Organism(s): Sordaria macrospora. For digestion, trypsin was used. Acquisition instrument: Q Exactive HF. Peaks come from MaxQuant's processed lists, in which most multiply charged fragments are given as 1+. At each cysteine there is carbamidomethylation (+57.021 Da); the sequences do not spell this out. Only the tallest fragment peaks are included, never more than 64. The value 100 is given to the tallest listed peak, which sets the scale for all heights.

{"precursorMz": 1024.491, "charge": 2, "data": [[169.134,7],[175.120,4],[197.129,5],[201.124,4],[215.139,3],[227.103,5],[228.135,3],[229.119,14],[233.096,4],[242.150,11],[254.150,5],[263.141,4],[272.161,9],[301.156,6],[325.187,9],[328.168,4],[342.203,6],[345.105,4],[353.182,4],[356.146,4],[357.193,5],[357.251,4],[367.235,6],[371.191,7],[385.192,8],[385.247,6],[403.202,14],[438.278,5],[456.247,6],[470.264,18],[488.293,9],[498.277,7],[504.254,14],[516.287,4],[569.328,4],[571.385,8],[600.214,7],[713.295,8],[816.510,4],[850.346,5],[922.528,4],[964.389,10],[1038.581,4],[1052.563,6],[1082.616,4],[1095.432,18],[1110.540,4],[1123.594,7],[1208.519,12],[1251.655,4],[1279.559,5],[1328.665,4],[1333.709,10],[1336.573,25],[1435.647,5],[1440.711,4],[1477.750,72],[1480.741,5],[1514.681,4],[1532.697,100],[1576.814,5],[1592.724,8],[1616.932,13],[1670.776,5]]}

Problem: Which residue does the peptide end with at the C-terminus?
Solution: R (arginine).

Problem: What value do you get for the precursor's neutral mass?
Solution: It comes to 2046.967 Da, via (m/z − 1.00728) × 2.

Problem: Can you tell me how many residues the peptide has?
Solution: The peptide has 20 residues.

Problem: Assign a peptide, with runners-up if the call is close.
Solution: MTLGLPVGAIMNCADNSGAR (very high, 99%)

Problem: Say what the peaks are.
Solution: 169.134 is PV-CO internal, 175.120 is y(1), 197.129 is PV internal, 215.139 is TL internal, 228.135 is VGA internal, 233.096 is b(2), 242.150 is GAI internal, 254.150 is PVG internal, 272.161 is TLG internal, 325.187 is PVGA internal, 328.168 is b(3)-H2O, 367.235 is GLPV internal, 385.192 is b(4)-H2O, 385.247 is TLGL internal, 403.202 is b(4), 488.293 is a(5), 498.277 is b(5)-H2O, 504.254 is y(5), 516.287 is b(5), 850.346 is y(8), 964.389 is y(9), 1095.432 is y(10), 1208.519 is y(11), 1279.559 is y(12), 1336.573 is y(13), 1435.647 is y(14), 1514.681 is y(15)-H2O, 1532.697 is y(15)

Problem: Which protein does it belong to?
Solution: 60S ribosomal protein L23 (SMACR_00562, A0A8S8ZX71), residues 15 to 34.

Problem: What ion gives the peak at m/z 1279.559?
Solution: The annotation at m/z 1279.559 is y(12), which stands for the last 12 residues (AIMNCADNSGAR), charge 1+.

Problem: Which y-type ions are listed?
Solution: y1, y5, y8, y9, y10, y11, y12, y13, y14 and y15.

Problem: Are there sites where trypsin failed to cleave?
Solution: None present.